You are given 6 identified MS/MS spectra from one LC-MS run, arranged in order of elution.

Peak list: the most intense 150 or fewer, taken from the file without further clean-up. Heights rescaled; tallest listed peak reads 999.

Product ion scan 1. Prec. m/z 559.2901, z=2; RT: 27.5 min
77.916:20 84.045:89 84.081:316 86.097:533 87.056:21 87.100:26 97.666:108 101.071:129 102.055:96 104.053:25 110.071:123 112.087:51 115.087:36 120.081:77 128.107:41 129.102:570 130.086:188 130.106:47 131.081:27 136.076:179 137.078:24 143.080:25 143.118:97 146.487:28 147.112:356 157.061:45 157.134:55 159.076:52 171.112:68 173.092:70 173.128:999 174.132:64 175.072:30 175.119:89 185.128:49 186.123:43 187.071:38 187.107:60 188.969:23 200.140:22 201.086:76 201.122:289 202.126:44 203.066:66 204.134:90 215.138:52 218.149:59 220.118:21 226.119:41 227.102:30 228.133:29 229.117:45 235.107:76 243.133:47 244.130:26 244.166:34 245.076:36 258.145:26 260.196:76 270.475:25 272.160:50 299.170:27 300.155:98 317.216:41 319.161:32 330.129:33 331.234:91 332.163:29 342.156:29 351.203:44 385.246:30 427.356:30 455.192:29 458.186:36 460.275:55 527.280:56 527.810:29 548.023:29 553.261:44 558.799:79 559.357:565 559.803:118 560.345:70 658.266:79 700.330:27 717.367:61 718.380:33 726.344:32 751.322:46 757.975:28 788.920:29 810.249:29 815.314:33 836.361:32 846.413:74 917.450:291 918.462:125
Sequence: TVAEQEEAIK [99%]
Theoretical neutral mass: 1116.5663 Da
Peak assignments: 84.05 immonium E-H2O; 84.08 immonium K-NH3; 86.10 immonium L/I; 87.10 immonium L/I iso1; 101.07 immonium Q; 102.06 immonium E; 129.10 y1-H2O; 130.09 y1-NH3; 130.11 y1-H2O iso1; 143.12 int(VA-CO); 147.11 y1; 157.13 int(AI-CO); 171.11 int(VA); 173.09 int(AE-CO); 173.13 a2; 174.13 a2 iso1; 185.13 int(AI); 201.09 int(AE); 201.12 b2; 202.13 b2 iso1; 244.17 a3; 260.20 y2; 272.16 b3; 300.16 int(VAE); 330.13 int(EEA); 331.23 y3; 458.19 int(AEQE); 460.28 y4; 846.41 y7; 917.45 y8

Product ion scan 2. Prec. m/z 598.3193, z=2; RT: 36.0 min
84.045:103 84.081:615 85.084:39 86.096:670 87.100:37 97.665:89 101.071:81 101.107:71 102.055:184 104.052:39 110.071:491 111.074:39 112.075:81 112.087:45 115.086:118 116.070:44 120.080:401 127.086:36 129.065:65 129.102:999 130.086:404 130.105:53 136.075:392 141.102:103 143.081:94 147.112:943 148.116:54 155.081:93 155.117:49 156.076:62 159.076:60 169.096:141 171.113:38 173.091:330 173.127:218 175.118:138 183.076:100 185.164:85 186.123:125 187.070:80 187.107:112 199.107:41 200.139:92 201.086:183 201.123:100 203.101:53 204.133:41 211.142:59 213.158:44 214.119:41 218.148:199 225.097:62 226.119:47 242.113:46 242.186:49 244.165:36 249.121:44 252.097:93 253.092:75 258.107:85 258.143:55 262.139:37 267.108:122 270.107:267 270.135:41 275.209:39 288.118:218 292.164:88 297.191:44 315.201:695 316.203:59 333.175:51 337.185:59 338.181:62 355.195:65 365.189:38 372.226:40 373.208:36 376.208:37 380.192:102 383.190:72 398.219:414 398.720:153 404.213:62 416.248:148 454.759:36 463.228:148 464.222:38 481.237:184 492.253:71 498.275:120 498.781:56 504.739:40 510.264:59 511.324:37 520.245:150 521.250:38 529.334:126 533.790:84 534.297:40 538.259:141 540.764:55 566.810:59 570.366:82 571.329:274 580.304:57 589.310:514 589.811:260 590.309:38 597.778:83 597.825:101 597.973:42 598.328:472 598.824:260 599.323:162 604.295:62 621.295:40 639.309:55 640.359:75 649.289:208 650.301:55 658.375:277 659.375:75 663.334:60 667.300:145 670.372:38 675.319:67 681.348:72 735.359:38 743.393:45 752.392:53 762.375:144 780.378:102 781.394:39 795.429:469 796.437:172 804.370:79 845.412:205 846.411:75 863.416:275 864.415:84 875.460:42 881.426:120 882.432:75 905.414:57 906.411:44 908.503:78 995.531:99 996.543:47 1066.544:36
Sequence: EASIHELTPAK [99%]
Theoretical neutral mass: 1194.6245 Da
Peak assignments: 84.05 immonium E-H2O; 84.08 immonium K-NH3; 85.08 immonium K-NH3 iso1; 86.10 immonium L/I; 87.10 immonium L/I iso1; 101.11 immonium K; 102.06 a1; 110.07 immonium H; 111.07 immonium H iso1; 129.10 y1-H2O; 130.09 y1-NH3; 130.11 y1-H2O iso1; 141.10 int(PA-CO); 147.11 y1; 148.12 y1 iso1; 159.08 int(AS); 169.10 int(PA); 171.11 int(TP-CO); 173.09 a2; 183.08 b2-H2O; 199.11 int(TP); 200.14 y2-H2O; 201.09 b2; 201.12 y2-NH3; 218.15 y2; 267.11 int(HE); 270.11 b3-H2O; 288.12 b3; 297.19 y3-H2O; 315.20 y3; 316.20 y3 iso1; 338.18 int(SIH); 380.19 int(IHE); 383.19 b4-H2O; 398.22 y7^2; 398.72 y7^2 iso1; 416.25 y4; 454.76 y8^2; 481.24 int(HELT); 498.28 y9^2; 498.78 y9^2 iso1; 510.26 a5; 511.32 y5-H2O; 520.25 b5-H2O; 521.25 b5-H2O iso1; 529.33 y5; 533.79 y10^2; 534.30 y10^2 iso1; 538.26 b5; 589.31 precursor-H2O^2; 589.81 precursor-H2O^2 iso1; 590.31 precursor-H2O^2 iso2; 639.31 a6; 640.36 y6-H2O; 649.29 b6-H2O; 658.38 y6; 659.38 y6 iso1; 667.30 b6; 752.39 a7; 762.38 b7-H2O; 780.38 b7; 795.43 y7; 796.44 y7 iso1; 863.42 b8-H2O; 864.42 b8-H2O iso1; 881.43 b8; 882.43 b8 iso1

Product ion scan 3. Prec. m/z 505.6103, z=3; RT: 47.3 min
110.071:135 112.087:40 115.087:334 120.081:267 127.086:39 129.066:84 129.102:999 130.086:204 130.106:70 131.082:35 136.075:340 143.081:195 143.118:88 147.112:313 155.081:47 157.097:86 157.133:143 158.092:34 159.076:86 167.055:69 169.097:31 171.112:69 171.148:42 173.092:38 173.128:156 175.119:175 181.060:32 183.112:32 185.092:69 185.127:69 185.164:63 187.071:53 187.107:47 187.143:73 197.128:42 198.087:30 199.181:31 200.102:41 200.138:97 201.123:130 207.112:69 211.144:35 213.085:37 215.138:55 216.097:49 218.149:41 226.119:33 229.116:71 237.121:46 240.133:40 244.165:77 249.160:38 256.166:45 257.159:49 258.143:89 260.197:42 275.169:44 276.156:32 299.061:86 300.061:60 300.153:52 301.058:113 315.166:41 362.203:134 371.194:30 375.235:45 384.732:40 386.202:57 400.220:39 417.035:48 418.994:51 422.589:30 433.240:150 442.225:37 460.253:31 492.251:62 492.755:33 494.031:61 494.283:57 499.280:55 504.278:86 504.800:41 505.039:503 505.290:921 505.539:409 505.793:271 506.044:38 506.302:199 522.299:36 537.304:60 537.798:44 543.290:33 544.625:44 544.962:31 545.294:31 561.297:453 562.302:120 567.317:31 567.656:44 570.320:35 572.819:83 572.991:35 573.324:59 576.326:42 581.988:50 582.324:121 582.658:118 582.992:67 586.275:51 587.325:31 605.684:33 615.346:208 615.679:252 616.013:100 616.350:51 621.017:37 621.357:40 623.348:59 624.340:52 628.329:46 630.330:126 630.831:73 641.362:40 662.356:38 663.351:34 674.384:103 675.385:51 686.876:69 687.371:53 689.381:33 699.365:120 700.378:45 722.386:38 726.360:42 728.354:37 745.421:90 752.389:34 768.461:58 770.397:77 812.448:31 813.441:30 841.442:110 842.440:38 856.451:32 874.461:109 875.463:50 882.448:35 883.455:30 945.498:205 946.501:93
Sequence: AAIDAKAEALGAASQK [99%]
Theoretical neutral mass: 1513.8100 Da
Peak assignments: 115.09 a2; 129.10 y1-H2O; 130.09 y1-NH3; 130.11 y1-H2O iso1; 143.08 b2; 147.11 y1; 173.09 y3-NH3^2; 200.10 int(GAA); 256.17 b3; 257.16 y2-H2O; 258.14 y2-NH3; 275.17 y2; 300.15 int(AID); 315.17 int(DAK); 362.20 y3; 371.19 b4; 386.20 int(DAKA); 400.22 int(AKAE); 433.24 y4; 442.23 b5; 537.30 y11^2; 543.29 y6-H2O; 561.30 y6; 562.30 y6 iso1; 570.32 b6; 572.82 y12^2; 573.32 y12^2 iso1; 623.35 b7-H2O; 624.34 b7-NH3; 630.33 y13^2; 630.83 y13^2 iso1; 641.36 b7; 674.38 y7; 675.39 y7 iso1; 686.88 y14^2; 722.39 y15^2; 745.42 y8; 752.39 b8-H2O; 770.40 b8; 813.44 a9; 841.44 b9; 842.44 b9 iso1; 856.45 y9-H2O; 874.46 y9; 875.46 y9 iso1; 945.50 y10; 946.50 y10 iso1

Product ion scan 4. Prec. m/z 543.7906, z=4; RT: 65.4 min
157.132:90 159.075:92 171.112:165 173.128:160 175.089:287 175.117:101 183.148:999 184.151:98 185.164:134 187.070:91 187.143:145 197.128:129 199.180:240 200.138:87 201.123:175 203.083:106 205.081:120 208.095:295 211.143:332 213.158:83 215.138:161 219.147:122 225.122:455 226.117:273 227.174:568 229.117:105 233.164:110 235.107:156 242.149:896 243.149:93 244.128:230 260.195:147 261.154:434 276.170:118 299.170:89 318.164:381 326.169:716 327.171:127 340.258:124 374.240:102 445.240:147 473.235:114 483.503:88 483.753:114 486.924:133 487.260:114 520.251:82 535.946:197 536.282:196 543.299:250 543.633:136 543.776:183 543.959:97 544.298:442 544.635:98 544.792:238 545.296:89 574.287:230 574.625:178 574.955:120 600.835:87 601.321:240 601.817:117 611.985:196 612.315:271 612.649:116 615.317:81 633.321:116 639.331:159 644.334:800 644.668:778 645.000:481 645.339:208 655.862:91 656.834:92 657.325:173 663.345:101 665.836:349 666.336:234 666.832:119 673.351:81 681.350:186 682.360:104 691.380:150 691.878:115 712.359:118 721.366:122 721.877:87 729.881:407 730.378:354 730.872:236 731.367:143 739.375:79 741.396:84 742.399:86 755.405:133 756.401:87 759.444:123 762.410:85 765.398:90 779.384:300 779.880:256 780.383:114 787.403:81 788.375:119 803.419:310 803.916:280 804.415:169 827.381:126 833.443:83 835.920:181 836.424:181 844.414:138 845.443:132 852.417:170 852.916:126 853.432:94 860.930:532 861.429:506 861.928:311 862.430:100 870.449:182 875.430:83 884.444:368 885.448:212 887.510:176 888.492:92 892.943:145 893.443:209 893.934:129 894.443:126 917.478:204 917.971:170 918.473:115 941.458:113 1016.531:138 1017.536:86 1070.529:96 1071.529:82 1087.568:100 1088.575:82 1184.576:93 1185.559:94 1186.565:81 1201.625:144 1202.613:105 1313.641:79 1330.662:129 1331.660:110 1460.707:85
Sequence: LQPLDFKENAEQSRAAINK [99%]
Theoretical neutral mass: 2171.1335 Da
Peak assignments: 225.12 b2-NH3; 242.15 b2; 243.15 b2 iso1; 244.13 y2-NH3; 261.15 y2; 299.17 int(AIN); 326.17 int(PLD); 327.17 int(PLD) iso1; 374.24 y3; 473.24 int(PLDF); 483.50 y17^4; 483.75 y17^4 iso1; 486.92 y13^3; 487.26 y13^3 iso1; 535.95 y14^3; 536.28 y14^3 iso1; 574.29 y15^3; 574.63 y15^3 iso1; 574.96 y15^3 iso2; 601.32 y11^2; 601.82 y11^2 iso1; 611.99 y16^3; 612.32 y16^3 iso1; 612.65 y16^3 iso2; 644.33 y17^3; 644.67 y17^3 iso1; 645.00 y17^3 iso2; 645.34 y17^3 iso3; 656.83 y12-H2O^2; 657.33 y12-NH3^2; 665.84 y12^2; 666.34 y12^2 iso1; 666.83 y12^2 iso2; 721.37 y13-NH3^2; 729.88 y13^2; 730.38 int(PLDFKE); 759.44 y7; 803.42 y14^2; 803.92 y14^2 iso1; 804.42 y14^2 iso2; 852.42 y15-NH3^2; 852.92 y15-NH3^2 iso1; 860.93 y15^2; 861.43 y15^2 iso1; 861.93 y15^2 iso2; 862.43 y15^2 iso3; 887.51 y8; 917.48 y16^2; 1016.53 y9; 1017.54 y9 iso1; 1087.57 y10; 1088.58 y10 iso1; 1201.63 y11; 1313.64 y12-NH3; 1330.66 y12; 1331.66 y12 iso1

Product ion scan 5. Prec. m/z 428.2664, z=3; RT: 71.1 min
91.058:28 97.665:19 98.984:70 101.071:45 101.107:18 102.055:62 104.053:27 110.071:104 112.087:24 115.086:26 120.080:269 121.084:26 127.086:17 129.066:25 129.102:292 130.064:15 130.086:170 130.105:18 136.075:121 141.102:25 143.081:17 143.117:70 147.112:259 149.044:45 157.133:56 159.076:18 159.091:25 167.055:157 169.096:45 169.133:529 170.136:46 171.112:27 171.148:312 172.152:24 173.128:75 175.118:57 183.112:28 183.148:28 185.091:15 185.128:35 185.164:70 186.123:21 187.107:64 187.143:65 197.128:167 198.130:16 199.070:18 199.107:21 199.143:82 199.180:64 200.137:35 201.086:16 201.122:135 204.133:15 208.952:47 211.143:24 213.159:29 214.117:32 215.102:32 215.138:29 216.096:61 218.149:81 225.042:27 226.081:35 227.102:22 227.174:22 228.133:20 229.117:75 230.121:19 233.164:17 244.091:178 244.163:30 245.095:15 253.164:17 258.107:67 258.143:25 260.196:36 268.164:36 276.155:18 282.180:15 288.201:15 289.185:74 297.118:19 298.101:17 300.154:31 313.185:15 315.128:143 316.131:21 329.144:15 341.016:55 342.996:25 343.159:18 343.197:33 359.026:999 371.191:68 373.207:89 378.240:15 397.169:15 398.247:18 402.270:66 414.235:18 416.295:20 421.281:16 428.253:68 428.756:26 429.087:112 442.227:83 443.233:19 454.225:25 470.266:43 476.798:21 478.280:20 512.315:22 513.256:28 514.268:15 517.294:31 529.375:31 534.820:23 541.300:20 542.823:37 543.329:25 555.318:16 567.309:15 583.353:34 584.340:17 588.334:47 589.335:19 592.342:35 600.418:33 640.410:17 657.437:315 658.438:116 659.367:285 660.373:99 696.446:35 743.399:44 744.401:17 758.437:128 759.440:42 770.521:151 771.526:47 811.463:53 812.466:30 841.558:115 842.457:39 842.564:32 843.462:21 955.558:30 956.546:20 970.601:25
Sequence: VVNEAIGALRIK [99%]
Theoretical neutral mass: 1281.7769 Da
Peak assignments: 101.11 immonium K; 102.06 immonium E; 112.09 immonium R-NH3; 129.10 y1-H2O; 130.09 y1-NH3; 130.11 y1-H2O iso1; 147.11 y1; 171.15 a2; 172.15 a2 iso1; 199.14 b2; 200.14 y3-NH3^2; 260.20 y2; 297.12 int(NEA-H2O); 313.19 b3; 315.13 int(NEA); 316.13 int(NEA) iso1; 343.16 int(VNE); 371.19 int(EAIG); 398.25 int(GALR); 414.24 a4; 416.30 y3; 421.28 y8^2; 442.23 b4; 443.23 b4 iso1; 476.80 y9-H2O^2; 529.38 y4; 542.82 y10^2; 543.33 y10^2 iso1; 583.35 y11-H2O^2; 600.42 y5; 640.41 y6-NH3; 657.44 y6; 658.44 y6 iso1; 770.52 y7; 771.53 y7 iso1; 841.56 y8; 842.56 y8 iso1; 970.60 y9

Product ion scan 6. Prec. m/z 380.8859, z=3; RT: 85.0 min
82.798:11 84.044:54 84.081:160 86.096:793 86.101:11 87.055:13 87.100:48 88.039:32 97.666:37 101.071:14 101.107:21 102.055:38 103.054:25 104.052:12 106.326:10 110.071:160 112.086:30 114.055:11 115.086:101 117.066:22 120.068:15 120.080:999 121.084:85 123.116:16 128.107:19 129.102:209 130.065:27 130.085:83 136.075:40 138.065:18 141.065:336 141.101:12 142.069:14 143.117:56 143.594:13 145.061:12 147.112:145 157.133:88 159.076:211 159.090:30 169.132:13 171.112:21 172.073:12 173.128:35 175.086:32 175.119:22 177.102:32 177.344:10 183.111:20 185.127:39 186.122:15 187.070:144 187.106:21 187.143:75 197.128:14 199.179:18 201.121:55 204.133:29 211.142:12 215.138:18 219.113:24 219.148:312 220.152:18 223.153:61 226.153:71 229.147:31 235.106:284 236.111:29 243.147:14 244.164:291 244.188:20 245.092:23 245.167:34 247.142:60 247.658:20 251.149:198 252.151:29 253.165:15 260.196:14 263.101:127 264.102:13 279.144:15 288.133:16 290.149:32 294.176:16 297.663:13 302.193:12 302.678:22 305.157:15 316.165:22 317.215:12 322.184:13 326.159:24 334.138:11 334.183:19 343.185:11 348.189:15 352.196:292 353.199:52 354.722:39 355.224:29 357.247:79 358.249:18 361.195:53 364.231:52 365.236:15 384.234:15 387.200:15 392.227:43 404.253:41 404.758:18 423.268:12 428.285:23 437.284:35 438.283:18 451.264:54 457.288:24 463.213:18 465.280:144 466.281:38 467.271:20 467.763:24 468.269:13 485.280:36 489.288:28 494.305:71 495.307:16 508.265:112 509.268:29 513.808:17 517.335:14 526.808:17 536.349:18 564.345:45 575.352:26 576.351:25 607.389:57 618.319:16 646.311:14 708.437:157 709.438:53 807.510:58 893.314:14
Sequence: ADFVTIHLPK [99%]
Theoretical neutral mass: 1139.6339 Da
Peak assignments: 84.08 immonium K-NH3; 86.10 immonium L/I; 87.10 immonium L/I iso1; 88.04 immonium D; 101.11 immonium K; 110.07 immonium H; 120.08 immonium F; 121.08 immonium F iso1; 129.10 y1-H2O; 130.09 y1-NH3; 147.11 y1; 159.08 a2; 173.13 int(VT-CO); 183.11 int(VT-H2O); 187.07 b2; 187.14 int(TI-CO); 197.13 int(TI-H2O); 201.12 int(VT); 211.14 int(LP); 215.14 int(TI); 219.15 int(FV-CO); 220.15 int(FV-CO) iso1; 223.15 int(IH-CO); 226.15 y2-H2O; 235.11 int(DF-CO); 236.11 int(DF-CO) iso1; 244.16 y2; 245.17 y2 iso1; 247.14 int(FV); 247.66 y4^2; 251.15 int(IH); 252.15 int(IH) iso1; 263.10 int(DF); 264.10 int(DF) iso1; 334.14 b3; 334.18 int(TIH-H2O); 348.19 int(FVT); 352.20 int(TIH); 353.20 int(TIH) iso1; 354.72 y6^2; 355.22 y6^2 iso1; 357.25 y3; 358.25 y3 iso1; 364.23 int(IHL); 365.24 int(IHL) iso1; 404.25 y7^2; 404.76 y7^2 iso1; 451.26 int(VTIH); 463.21 int(DFVT); 465.28 int(TIHL); 466.28 int(TIHL) iso1; 494.31 y4; 495.31 y4 iso1; 607.39 y5; 708.44 y6; 709.44 y6 iso1; 807.51 y7

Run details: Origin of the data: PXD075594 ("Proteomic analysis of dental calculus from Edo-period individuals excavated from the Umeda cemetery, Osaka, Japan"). Sample details: organism: Homo sapiens; material: dental calculus (archaeological). Peptides were generated by digestion with trypsin. The fragmentation method was HCD, and the measurements were made on Q Exactive Plus.